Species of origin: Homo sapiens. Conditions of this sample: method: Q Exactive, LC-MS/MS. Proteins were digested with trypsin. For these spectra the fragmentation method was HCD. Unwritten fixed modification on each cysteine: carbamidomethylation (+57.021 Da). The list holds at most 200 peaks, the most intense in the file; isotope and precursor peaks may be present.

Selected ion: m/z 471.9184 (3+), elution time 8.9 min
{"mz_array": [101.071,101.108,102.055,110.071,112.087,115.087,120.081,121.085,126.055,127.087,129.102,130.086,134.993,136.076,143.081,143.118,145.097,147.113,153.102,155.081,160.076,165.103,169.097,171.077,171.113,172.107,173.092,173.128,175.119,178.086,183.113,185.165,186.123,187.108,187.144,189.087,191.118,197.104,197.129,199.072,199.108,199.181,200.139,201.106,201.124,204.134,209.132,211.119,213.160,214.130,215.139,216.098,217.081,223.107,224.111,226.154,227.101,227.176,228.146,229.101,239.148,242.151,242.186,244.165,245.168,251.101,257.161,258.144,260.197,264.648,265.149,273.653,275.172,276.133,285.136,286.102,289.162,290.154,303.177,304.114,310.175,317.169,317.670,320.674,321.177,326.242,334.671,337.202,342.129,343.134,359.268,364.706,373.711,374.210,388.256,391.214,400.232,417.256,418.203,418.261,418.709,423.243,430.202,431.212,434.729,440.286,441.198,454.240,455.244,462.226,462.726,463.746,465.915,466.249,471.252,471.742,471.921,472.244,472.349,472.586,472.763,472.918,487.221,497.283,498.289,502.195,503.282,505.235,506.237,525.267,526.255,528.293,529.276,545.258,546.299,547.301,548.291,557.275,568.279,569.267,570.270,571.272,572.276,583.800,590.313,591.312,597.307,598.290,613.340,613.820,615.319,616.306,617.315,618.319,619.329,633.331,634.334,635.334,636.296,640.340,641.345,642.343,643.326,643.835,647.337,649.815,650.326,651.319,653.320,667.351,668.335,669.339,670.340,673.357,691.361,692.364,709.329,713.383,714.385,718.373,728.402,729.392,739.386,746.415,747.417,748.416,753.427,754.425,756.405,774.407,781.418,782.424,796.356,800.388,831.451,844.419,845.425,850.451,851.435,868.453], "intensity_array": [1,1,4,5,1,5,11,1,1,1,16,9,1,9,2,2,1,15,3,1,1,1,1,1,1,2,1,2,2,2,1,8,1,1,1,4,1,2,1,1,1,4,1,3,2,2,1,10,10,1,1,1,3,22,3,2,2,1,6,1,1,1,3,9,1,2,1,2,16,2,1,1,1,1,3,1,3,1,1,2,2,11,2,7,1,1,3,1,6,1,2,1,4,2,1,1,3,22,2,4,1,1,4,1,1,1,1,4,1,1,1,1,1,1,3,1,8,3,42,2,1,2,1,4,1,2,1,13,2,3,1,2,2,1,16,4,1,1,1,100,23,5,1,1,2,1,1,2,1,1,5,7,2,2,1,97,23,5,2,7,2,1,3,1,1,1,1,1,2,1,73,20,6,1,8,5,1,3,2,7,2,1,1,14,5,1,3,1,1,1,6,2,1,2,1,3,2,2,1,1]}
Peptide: ARPEDVISEGRGK
Posterior probability: 0.99
PTMs: none; Elemental formula: C58H100N20O21; Precursor mass error: -2.7 ppm; Bonds covered: 9 of 12; Stretches of unproven order: A1-R2, P3-E4, G10-R11
Labelled peaks:
569.267 b(5)
633.331 y(6)
668.335 b(6)
634.334 y(6) M+1
570.270 b(5) M+1
417.256 y(4)
669.339 b(6) M+1
546.299 y(5)
129.102 y(1)-18
147.113 y(1)
746.415 y(7)
317.169 y(6)^2
213.160 int. VI
211.119 b(2)-17
130.086 y(1)-17
471.921 precursor^3
185.165 int. VI-28
616.306 y(6)-17
640.340 a(6)
781.418 b(7)
228.146 b(2)
670.340 b(6) M+2
342.129 int. PED
635.334 y(6) M+2
615.319 y(6)-18
571.272 b(5) M+2
747.417 y(7) M+1
373.711 y(7)^2
189.087 int. SE-28
454.240 b(4)
430.202 int. SEGR
418.261 y(4) M+1
102.055 Imm-E
547.301 y(5) M+1
753.427 a(7)
217.081 int. SE
400.232 y(4)-17
285.136 b(5)^2
334.671 b(6)^2
317.670 y(6)^2 M+1
641.345 a(6) M+1
201.124 int. IS
204.134 y(2)
264.648 y(5)-18^2
782.424 b(7) M+1
528.293 y(5)-18
227.101 int. PE
173.128 int. IS-28
172.107 y(3)-17^2
617.315 y(6)-17 M+1
529.276 y(5)-17
374.210 y(7)^2 M+1
728.402 y(7)-18
868.453 b(8)
199.108 int. PE-28
187.108 y(2)-17
214.130 int. GR
273.653 y(5)^2
423.243 y(8)^2
729.392 y(7)-17
276.133 b(5)-18^2
183.113 int. IS-18
642.343 a(6) M+2
754.425 a(7) M+1
465.915 precursor-18^3
186.123 y(2)-18
466.249 precursor-18^3 M+1
434.729 b(8)^2
209.132 y(4)^2
112.087 Imm-R-17
391.214 b(7)^2
455.244 b(4) M+1
748.416 y(7) M+2
572.276 b(5) M+3
101.108 Imm-K
265.149 y(5)-18^2 M+1
343.134 int. PED M+1
199.072 int. SE-18
364.706 y(7)-18^2
441.198 int. PEDV
650.326 b(6)-18